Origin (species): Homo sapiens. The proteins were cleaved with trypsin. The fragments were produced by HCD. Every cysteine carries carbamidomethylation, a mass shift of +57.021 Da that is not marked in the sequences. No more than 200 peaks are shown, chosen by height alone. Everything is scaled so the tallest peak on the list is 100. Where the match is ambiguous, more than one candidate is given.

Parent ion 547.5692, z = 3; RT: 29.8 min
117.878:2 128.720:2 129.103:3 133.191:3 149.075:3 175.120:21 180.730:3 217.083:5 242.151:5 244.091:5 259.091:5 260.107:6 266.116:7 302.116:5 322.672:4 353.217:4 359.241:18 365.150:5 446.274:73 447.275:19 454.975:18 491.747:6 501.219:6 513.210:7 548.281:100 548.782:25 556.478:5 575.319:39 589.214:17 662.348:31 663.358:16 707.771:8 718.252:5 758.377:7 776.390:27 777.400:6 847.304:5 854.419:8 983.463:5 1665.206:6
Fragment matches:
- 175.120: y1+
- 217.083: int DT
- 244.091: int QD
- 259.091: int EE
- 260.107: b2+
- 322.672: y6-H2O++
- 359.241: y3+
- 446.274: y4+
- 447.275: y4+ 13C
- 575.319: y5+
- 589.214: b5-H2O+
- 662.348: y6+
- 718.252: b6-H2O+
- 758.377: y7-H2O+
- 776.390: y7+
- 777.400: y7+ 13C
- 847.304: b7-H2O+
Interpretation: MQDTMEENSESALR
Estimated probability: 0.99
Also possible: n/a
Modified residues: none | Formula: C63H105N19O28S2 | Theoretical neutral mass: 1639.6818 Da | Error: +2.4 ppm | Share of listed intensity explained: 54% | Backbone bonds with an ion: 7 of 13 | Protein's organism: Homo sapiens | Observed mass: 1639.686 Da